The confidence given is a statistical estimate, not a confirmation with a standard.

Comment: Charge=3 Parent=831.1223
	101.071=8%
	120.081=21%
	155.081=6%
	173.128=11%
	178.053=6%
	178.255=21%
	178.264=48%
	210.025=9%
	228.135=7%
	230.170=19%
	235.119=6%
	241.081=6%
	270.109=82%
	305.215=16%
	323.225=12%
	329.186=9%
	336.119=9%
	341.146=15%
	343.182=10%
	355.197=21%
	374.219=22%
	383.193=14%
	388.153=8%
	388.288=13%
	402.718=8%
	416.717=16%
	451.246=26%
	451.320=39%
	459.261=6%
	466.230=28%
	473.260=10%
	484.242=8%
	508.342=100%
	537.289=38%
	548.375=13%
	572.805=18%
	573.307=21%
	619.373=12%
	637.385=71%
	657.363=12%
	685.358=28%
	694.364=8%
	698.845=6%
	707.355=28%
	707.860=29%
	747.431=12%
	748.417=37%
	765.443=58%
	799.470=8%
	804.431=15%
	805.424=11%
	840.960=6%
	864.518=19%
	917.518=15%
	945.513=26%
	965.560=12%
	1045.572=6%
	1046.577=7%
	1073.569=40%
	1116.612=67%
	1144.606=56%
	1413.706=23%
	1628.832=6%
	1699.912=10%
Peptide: FFRPHFLQAPGDLTVQEGK[+304.2071]
Estimated confidence: 0.99
Close rivals: -
Modifications: a TMTpro tag on K19 | Theoretical neutral mass: 2490.3344 Da | Precursor error: +4.3 ppm | Share of listed intensity explained: 78% | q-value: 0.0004 | Neutral mass: 2490.345 Da
Assignments:
- 508.342: y2
- 270.109: internal PGD
- 637.385: y3
- 1116.612: a9
- 765.443: y4
- 1144.606: b9
- 1073.569: b8
- 451.320: y1
- 537.289: b8^2
- 748.417: y4-NH3
- 707.860: b12^2 M+1
- 707.355: b12^2
- 685.358: b5
- 451.246: b3
- 945.513: b7
- 1413.706: b12
- 374.219: y4-H2O^2
- 120.081: immonium F
- 573.307: b9^2 M+1
- 864.518: y5
- 572.805: b9^2
- 305.215: cleaved tag
- 416.717: b6^2
- 917.518: a7
- 341.146: internal APGD
- 383.193: internal PGDL
- 619.373: y3-H2O
- 747.431: y4-H2O
- 657.363: a5
- 965.560: y6
- 805.424: b14-H2O^2
- 473.260: b7^2
- 343.182: b5^2
- 101.071: immonium Q
- 694.364: internal PHFLQA
- 484.242: internal PGDLT
- 228.135: internal VQ
- 1046.577: a8 M+1
- 698.845: b12-NH3^2
- 1045.572: a8
- 155.081: internal PG
- 235.119: internal PH

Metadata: The sample was sourced from Mus musculus. Sample details: material: heart. The sample was digested using trypsin. How were the spectra acquired? On Orbitrap Fusion Lumos, using HCD.